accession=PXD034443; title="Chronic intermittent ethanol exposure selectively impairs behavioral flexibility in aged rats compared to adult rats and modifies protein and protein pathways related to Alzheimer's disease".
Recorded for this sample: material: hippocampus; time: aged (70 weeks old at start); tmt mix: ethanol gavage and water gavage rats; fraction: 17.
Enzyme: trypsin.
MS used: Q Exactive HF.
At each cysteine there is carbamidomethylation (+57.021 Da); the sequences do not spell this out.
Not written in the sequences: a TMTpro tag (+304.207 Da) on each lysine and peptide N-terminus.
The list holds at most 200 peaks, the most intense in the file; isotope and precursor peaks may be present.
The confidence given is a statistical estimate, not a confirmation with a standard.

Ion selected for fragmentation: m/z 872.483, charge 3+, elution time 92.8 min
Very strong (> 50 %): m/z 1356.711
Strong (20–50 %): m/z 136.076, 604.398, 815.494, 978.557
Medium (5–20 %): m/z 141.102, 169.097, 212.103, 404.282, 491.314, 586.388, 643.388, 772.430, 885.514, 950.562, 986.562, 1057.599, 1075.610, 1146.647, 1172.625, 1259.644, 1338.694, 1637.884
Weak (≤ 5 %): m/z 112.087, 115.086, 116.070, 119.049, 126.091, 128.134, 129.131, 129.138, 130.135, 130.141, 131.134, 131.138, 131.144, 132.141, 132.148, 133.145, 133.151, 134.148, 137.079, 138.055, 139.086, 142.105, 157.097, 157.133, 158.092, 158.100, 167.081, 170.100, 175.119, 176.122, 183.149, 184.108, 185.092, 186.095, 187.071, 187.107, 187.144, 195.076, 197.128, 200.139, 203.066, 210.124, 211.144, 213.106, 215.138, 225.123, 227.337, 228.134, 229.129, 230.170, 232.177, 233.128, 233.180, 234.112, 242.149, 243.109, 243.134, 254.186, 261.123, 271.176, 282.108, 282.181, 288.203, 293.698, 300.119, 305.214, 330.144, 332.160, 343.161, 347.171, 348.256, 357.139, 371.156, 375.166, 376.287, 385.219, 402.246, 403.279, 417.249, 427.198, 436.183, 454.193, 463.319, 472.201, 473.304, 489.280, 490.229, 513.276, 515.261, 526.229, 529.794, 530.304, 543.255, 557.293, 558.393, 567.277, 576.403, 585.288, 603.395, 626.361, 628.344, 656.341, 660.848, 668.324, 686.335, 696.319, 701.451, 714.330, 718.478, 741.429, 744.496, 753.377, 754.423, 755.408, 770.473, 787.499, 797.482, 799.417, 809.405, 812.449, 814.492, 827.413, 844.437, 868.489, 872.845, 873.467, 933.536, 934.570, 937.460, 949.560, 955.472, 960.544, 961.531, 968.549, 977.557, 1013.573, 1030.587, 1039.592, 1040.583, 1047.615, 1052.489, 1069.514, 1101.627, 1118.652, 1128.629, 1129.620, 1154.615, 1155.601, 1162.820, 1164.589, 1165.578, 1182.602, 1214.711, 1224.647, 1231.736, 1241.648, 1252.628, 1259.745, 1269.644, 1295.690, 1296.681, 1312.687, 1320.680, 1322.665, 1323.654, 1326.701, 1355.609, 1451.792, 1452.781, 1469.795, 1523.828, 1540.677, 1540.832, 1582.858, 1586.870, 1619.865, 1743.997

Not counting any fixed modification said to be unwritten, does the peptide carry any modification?
Nope.

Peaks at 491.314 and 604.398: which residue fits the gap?
For a gap of 113.084, the match is leucine or isoleucine (L/I), with residue mass 113.084.

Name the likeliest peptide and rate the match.
  VSLPNYPAIPSDATLEIQNLR (99%)

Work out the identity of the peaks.
y1 175.119 | y2 288.203 | y3 402.246 | y4 530.304 | y5 643.388 | y6 772.430 | y7 885.514 | y8 986.562 | y9 1057.599 | y10 1172.625 | y12 1356.711 | y13 1469.795 | y14 1540.832 | y15 1637.884 | b1 404.282 | b2 491.314 | b3 604.398 | b4 701.451 | b5 815.494 | b6 978.557 | b7 1075.610 | b8 1146.647 | y1-NH3 158.092 | y2-NH3 271.176 | y3-NH3 385.219 | y4-NH3 513.276 | y5-NH3 626.361 | y6-H2O 754.423 | y6-NH3 755.408 | y7-NH3 868.489 | y8-H2O 968.549 | y9-H2O 1039.592 | y10-H2O 1154.615 | y10-NH3 1155.601 | y11-H2O 1241.648 | y12-H2O 1338.694 | y13-H2O 1451.792 | y15-H2O 1619.865 | b2-H2O 473.304 | b3-H2O 586.388 | b5-H2O 797.482 | b6-H2O 960.544 | b6-NH3 961.531 | b8-H2O 1128.629 | b8-NH3 1129.620 | a1 376.287 | a2 463.319 | a3 576.403 | a5 787.499 | a6 950.562 | a7 1047.615 | a8 1118.652 | int PA-CO 141.102 | int PS-CO 157.097 | int PS-H2O 167.081 | int PA 169.097 | int LP-CO 183.149 | int PN-CO 184.108 | int PS 185.092 | int DA 187.071 | int TL-CO 187.144 | int TL-H2O 197.128 | int NL-CO 200.139 | int SD 203.066 | int LP 211.144 | int PN 212.103 | int TL 215.138 | int LE-H2O 225.123 | int NL 228.134 | int YP-CO 233.128 | int IQ 242.149 | int QN 243.109 | int LE 243.134 | int YP 261.123 | int PSD-H2O 282.108 | int PAI 282.181 | int PSD 300.119 | int YPA 332.160 | int PSDA 371.156 | int PNY 375.166 | int PSDAT 472.201 | int PNYPA 543.255 | int PSDATL 585.288 | int PNYPAI 656.341 | imm(R-NH3) 112.087 | imm(Y) 136.076 | tag ion 305.214 | reporter 128.134 | reporter 129.131 | reporter 129.138 | reporter 130.135 | reporter 130.141 | reporter 131.134 | reporter 131.138 | reporter 131.144 | reporter 132.141 | reporter 132.148 | reporter 133.145 | reporter 133.151 | reporter 134.148 | imm(Y) isotope 137.079 | int PA-CO isotope 142.105 | int PS-CO isotope 158.100 | int PA isotope 170.100 | y1 isotope 176.122 | int PS isotope 186.095 | int PN isotope 213.106

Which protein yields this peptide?
Aggrecan core protein (Acan, P07897), residues 104 to 124; number of other genes with the same peptide: 1.

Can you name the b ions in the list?
b1, b2, b3, b4, b5, b6, b7 and b8.

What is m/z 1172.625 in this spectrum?
The ion y10 accounts for m/z 1172.625: the last 10 residues (DATLEIQNLR), charge 1+.

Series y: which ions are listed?
y1, y2, y3, y4, y5, y6, y7, y8, y9, y10, y12, y13, y14 and y15.